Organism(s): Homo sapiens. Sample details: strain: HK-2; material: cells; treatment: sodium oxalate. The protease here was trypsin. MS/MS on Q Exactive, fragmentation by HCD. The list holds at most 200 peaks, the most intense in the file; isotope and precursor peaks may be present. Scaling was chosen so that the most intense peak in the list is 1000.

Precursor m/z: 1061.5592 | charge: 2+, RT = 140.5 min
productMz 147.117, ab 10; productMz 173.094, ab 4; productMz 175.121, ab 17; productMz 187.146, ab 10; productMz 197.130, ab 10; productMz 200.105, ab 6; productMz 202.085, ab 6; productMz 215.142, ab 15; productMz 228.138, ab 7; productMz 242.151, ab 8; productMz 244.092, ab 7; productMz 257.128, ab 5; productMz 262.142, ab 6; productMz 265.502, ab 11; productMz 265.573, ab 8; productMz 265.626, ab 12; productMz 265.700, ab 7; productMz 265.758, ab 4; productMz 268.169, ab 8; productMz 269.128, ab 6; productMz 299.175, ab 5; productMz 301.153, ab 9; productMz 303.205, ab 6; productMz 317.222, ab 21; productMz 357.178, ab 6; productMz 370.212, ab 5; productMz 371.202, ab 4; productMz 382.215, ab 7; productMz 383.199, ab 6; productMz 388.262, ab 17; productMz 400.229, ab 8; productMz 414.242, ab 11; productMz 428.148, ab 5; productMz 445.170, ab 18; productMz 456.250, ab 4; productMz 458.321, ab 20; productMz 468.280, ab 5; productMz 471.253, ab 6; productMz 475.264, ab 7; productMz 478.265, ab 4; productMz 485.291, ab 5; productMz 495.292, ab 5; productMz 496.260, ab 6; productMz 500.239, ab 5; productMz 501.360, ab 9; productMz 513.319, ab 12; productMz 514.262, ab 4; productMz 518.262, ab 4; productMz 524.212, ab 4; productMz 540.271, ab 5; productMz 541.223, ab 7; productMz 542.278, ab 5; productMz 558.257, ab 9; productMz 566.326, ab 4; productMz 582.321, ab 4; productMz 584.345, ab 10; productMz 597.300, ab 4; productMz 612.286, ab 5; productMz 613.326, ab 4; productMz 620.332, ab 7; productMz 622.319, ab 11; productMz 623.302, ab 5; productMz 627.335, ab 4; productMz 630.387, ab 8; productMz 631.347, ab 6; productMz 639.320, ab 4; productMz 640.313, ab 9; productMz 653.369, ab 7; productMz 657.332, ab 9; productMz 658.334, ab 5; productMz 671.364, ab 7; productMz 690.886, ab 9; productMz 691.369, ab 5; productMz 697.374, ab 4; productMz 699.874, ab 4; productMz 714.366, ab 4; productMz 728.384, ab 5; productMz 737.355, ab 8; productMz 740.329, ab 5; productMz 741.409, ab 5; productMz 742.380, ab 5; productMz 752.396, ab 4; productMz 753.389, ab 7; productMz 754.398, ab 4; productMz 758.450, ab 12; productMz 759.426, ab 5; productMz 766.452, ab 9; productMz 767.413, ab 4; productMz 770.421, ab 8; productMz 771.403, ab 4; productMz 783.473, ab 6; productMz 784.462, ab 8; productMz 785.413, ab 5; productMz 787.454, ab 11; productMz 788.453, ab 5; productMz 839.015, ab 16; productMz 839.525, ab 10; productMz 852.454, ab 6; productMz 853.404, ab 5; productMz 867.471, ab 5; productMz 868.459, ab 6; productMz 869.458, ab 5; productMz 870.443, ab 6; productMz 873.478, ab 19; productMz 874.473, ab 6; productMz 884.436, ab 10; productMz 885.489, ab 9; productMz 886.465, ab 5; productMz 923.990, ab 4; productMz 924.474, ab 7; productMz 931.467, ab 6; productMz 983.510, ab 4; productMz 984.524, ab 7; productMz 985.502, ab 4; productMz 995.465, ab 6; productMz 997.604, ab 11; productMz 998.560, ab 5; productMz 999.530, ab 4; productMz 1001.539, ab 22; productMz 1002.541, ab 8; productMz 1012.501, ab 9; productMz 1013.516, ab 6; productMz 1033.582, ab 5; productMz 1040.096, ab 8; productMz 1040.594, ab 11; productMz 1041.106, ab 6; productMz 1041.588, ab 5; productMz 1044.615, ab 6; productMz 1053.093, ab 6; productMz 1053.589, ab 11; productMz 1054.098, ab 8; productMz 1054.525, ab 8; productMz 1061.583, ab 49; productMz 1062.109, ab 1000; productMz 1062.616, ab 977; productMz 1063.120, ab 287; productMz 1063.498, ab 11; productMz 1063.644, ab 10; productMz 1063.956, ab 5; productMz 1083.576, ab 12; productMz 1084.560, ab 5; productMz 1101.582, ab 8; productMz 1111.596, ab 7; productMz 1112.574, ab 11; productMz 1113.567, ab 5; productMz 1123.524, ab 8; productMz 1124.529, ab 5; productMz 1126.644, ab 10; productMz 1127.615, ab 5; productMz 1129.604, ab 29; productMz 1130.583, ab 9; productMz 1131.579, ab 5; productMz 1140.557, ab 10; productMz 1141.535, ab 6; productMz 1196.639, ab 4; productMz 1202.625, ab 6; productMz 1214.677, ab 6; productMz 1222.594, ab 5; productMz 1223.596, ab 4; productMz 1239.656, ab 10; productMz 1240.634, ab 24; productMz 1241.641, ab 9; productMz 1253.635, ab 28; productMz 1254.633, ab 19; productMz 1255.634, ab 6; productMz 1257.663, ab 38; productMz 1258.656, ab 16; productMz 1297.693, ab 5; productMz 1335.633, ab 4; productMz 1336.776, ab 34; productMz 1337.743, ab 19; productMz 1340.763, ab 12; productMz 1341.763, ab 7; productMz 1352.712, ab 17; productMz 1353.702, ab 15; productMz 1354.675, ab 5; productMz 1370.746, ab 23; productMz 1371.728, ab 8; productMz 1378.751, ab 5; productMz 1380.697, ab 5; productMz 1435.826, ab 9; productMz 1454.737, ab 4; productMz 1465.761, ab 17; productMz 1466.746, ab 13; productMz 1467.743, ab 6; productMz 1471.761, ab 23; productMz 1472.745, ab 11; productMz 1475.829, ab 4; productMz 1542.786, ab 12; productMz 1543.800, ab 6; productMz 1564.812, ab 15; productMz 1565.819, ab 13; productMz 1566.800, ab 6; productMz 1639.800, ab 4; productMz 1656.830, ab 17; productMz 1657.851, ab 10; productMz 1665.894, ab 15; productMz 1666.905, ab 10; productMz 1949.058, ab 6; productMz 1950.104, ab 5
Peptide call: SNNEIVLVLQQFDFNVDK
Assignment confidence: good, 90%
Next best: none
Chemical formula: C95H148N24O31
Error: +13.9 ppm
Bond coverage: 14 of 17
From protein: SPATS2-like protein (SPATS2L, Q9NUQ6)
Position in protein: 25-42
Precursor neutral mass: 2121.104 Da
Residues whose order the peaks leave open: S1-N2, N3-E4, N15-V16
Annotation: 147.117 -> y1, 202.085 -> b2, 262.142 -> y2, 428.148 -> b4-NH3, 445.170 -> b4, 475.264 -> y4, 541.223 -> b5-NH3, 558.257 -> b5, 622.319 -> y5, 639.320 -> b6-H2O, 657.332 -> b6, 658.334 -> b6 M+1, 737.355 -> y6, 752.396 -> b7-H2O, 753.389 -> b7-NH3, 754.398 -> b7-NH3 M+1, 770.421 -> b7, 852.454 -> b8-NH3, 884.436 -> y7, 995.465 -> y8-NH3, 1012.501 -> y8, 1123.524 -> y9-NH3, 1124.529 -> y9-NH3 M+1, 1140.557 -> y9, 1253.635 -> y10, 1254.633 -> y10 M+1, 1255.634 -> y10 M+2, 1352.712 -> y11, 1465.761 -> y12, 1564.812 -> y13, 1565.819 -> y13 M+1